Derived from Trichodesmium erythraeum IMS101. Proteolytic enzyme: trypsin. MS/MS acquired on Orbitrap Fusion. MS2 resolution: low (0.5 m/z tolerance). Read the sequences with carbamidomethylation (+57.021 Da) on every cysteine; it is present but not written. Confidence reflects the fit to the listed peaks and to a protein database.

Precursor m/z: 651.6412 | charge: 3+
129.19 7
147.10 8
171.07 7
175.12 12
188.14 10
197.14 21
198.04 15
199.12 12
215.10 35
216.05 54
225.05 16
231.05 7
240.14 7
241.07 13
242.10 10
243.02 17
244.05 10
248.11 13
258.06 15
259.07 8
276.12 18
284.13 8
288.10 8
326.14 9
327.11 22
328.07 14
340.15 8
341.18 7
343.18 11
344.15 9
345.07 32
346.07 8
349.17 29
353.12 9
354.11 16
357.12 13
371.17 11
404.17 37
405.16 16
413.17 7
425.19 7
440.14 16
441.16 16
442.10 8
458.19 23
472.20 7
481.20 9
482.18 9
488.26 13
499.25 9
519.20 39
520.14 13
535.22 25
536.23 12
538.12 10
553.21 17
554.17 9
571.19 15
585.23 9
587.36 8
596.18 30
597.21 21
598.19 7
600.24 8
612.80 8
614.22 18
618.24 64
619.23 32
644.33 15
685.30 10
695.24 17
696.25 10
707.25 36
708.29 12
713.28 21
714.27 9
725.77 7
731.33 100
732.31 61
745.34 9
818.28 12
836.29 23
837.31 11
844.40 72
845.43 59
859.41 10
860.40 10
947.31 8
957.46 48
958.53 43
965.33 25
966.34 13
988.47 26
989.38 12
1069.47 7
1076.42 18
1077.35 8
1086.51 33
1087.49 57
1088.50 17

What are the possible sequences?
1) QELQDVFQEEGDSVTTK, 0.99

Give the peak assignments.
147.10 y1
231.05 y2-NH3
240.14 b2-H2O
248.11 y2
258.06 b2
343.18 a3
349.17 y3
353.12 b3-H2O
354.11 b3-NH3 or y7^2+
371.17 b3
481.20 b4-H2O
499.25 b4
535.22 y5
536.23 y5 isotope
596.18 b5-H2O
614.22 b5
685.30 a6
695.24 b6-H2O
707.25 y7
708.29 y7 isotope
713.28 b6
714.27 b6 isotope
836.29 y8
837.31 y8 isotope
844.40 b15-H2O^2+
947.31 y9-H2O
965.33 y9
966.34 y9 isotope
988.47 b8
989.38 b8 isotope
1076.42 y10-NH3
1077.35 y10-NH3 isotope

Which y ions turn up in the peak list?
y1, y2, y3, y5, y7, y8 and y9.

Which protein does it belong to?
RNA-binding region RNP-1 (Tery_4005, Q10XJ6), residues 18 to 34 (other genes whose proteins hold it: 1).